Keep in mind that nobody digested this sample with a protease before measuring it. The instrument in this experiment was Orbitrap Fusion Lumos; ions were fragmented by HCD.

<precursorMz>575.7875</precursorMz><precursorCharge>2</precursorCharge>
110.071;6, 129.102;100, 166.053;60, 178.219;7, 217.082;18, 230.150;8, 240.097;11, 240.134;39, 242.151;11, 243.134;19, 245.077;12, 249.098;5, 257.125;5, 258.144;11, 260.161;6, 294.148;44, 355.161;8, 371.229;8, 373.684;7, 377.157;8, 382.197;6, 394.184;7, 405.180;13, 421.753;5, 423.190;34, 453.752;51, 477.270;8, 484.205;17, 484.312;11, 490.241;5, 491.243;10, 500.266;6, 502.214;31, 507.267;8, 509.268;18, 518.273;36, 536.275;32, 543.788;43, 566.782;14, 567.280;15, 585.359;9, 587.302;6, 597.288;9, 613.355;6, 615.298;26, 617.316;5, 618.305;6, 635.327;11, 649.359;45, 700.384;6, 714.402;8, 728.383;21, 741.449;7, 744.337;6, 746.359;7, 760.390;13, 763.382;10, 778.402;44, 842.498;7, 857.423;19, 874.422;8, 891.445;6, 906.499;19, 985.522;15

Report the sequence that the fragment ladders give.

The precursor at m/z 575.7875 with charge 2+ has a neutral mass of 1149.560 Da.

The y ions, taken from the C-terminus, build up from water plus a proton (19.018):
y1 166.053: +147.035 = M(+15.99)
y2 294.148: +128.095 = K
y3 423.190: +129.042 = E
y4 536.275: +113.085 = L/I
y5 649.359: +113.084 = L/I
y6 778.402: +129.043 = E
y7 906.499: +128.097 = K
Last y -> MH+ (whole peptide): 244.07 = a gap consistent with D + E, or M(+15.99) + P

Series: b; read from: N-terminus; start: a proton (1.007):
b2 245.077: +244.070 = a gap consistent with D + E, or M(+15.99) + P
b4 502.214: +257.137 = a gap consistent with E + K, or R + T
b5 615.298: +113.084 = L/I
b6 728.383: +113.085 = L/I
b7 857.423: +129.040 = E
b8 985.522: +128.099 = K
End of the b ladder to MH+ - H2O: 147.04 = M(+15.99)

From these steps alone: <gap 244.070>KELLEKM[+15.9949]. Read L as L or I.

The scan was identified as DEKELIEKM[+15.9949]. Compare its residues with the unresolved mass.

Gap 244.070 -> DE (244.070)
Calculated mass 1149.559 Da; observed 1149.560 Da.

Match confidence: secure, 99%
Peaks accounted for: 166.053 (y1) | 294.148 (y2) | 423.190 (y3) | 536.275 (y4) | 649.359 (y5) | 778.402 (y6) | 906.499 (y7) | 453.752 (y7^2+) | 518.273 (y8^2+) | 245.077 (b2) | 502.214 (b4) | 615.298 (b5) | 728.383 (b6) | 857.423 (b7) | 985.522 (b8) | 230.150 (y2-CH4SO) | 405.180 (y3-H2O) | 585.359 (y5-CH4SO) | 714.402 (y6-CH4SO) | 760.390 (y6-H2O) | 842.498 (y7-CH4SO) | 421.753 (y7-CH4SO^2+) | 509.268 (y8-H2O^2+) | 355.161 (b3-H2O) | 484.205 (b4-H2O) | 597.288 (b5-H2O) | 217.082 (a2) | 587.302 (a5) | 700.384 (a6) | 543.788 (p-CH4SO^2+) | 566.782 (p-H2O^2+) | 240.134 (int EK-H2O) | 243.134 (int EL) | 258.144 (int EK) | 371.229 (int KEL) | 484.312 (int KELI) | 567.280 (p-H2O^2+ isotope)